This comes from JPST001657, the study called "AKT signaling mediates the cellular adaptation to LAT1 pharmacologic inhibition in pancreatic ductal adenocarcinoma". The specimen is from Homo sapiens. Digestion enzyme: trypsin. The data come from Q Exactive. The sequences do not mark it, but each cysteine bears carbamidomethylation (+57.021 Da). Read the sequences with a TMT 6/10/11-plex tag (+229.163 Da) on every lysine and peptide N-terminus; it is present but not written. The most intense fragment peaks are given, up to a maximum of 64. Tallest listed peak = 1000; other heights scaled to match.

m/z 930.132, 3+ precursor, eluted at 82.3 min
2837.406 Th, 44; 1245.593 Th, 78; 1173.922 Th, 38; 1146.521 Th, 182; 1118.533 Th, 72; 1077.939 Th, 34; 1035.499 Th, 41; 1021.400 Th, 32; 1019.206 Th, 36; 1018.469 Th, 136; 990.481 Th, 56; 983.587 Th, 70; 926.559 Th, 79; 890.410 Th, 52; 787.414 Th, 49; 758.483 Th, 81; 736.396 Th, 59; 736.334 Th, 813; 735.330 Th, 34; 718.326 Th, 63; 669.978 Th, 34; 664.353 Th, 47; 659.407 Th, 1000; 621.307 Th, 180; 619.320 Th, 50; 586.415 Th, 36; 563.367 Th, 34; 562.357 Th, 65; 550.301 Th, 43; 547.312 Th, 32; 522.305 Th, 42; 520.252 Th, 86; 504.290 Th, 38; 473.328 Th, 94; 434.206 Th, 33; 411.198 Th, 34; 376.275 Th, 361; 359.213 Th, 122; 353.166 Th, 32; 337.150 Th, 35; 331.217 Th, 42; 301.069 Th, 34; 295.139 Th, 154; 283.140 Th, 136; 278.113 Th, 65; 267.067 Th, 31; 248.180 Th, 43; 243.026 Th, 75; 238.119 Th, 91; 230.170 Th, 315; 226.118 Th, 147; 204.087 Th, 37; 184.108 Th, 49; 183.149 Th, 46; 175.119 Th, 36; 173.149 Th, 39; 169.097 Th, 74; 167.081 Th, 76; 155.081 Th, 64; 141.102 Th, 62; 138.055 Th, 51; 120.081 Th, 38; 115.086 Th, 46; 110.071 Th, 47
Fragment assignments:
y1 +K: 376.275
y2 +W: 562.357
y3 +P: 659.407
y6 +PAV: 926.559
y7 +G: 983.587
b1 +E: 359.213
b3 +FD: 621.307
b4 +D: 736.334
b6 +PG: 890.410
b7 +Q: 1018.469
b8 +Q: 1146.521
b9 +V: 1245.593
b4-18: 718.326
a1: 331.217
a8: 1118.533
internal-PA-28: 141.102
internal-PG: 155.081
internal-PA: 169.097
internal-PQ: 226.118
internal-PGQ: 283.140
internal-PGQQ: 411.198
internal-PQGPAV: 550.301
imm. F: 120.081
cleaved tag: 230.170
Top candidate: EFDDPGQQVPAS[+79.9663]PQGPAVPWK [99%]
Modifications: phosphorylation on S12 | Formula: C118[13C]8H189N28[15N]2O39P | Theoretical neutral mass: 2787.3675 Da | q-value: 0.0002 | Source protein: Zinc finger protein 397 (ZNF397, Q8NF99) | Protein positions: 131-151 | Organism: Homo sapiens | Measured neutral mass: 2787.374 Da | Stretches of unproven order: F2-D3, P5-G6, P10-Q14, P16-V18